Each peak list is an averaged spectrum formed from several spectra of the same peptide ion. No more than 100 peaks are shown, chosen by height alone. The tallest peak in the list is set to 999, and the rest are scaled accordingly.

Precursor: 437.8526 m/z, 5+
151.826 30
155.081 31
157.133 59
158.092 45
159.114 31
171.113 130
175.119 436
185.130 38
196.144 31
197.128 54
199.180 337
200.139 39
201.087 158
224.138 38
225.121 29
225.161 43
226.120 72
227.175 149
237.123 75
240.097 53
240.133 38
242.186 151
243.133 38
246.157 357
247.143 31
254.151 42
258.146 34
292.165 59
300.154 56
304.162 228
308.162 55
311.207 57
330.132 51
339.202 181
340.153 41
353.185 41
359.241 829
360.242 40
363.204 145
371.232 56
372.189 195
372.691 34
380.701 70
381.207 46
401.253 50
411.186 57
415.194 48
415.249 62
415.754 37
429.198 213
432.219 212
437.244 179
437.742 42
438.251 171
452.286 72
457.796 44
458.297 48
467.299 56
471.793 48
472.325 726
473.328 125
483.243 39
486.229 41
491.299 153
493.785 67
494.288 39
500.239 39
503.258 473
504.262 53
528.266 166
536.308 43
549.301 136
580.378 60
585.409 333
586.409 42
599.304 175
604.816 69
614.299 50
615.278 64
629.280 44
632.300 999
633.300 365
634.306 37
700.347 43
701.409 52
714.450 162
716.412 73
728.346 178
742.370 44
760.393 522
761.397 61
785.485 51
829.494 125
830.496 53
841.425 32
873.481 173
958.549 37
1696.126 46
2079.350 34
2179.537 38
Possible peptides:
  KYAKPGALLEQLLKEAQER (very strong)
Modified residues: none
Calculated mass: 2184.2267 Da
Matched intensity: 54%
From protein: Putative carbamoyltransferase YgeW (ygeW, Q46803)
Taxon: Escherichia coli
Annotation: internal PG = 155.081; internal AL-CO = 157.133; y1-NH3+ = 158.092; y1+ = 175.119; internal AL = 185.130; internal LL-CO = 199.180; internal AK = 200.139; internal EA = 201.087; internal LE-H2O = 225.121; internal PGA = 226.120; internal LL = 227.175; internal KE-H2O = 240.133; internal LK = 242.186; internal LE = 243.133; internal KE = 258.146; b2+ = 292.165; y2+ = 304.162; internal PGAL = 339.202; b3+ = 363.204; internal LKE = 371.232; y6-NH3++ = 372.189; y6-NH3++ 13C = 372.691; y6++ = 380.701; y6++ 13C = 381.207; y3-NH3+ = 415.194; b8++ = 415.249; b8++ 13C = 415.754; y3+ = 432.219; internal PGALL = 452.286; b9++ = 471.793; y4-NH3+ = 486.229; b4+ = 491.299; y8++ = 493.785; y8++ 13C = 494.288; y4+ = 503.258; y4+ 13C = 504.262; y9-NH3++ = 549.301; y5-NH3+ = 615.278; y5+ = 632.300; y5+ 13C = 633.300; y5+ 13C2 = 634.306; b7+ = 716.412; y6+ = 760.393; y6+ 13C = 761.397; b8+ = 829.494; b8+ 13C = 830.496; y7+ = 873.481

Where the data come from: Origin (species): Escherichia coli. The fragments were produced by HCD.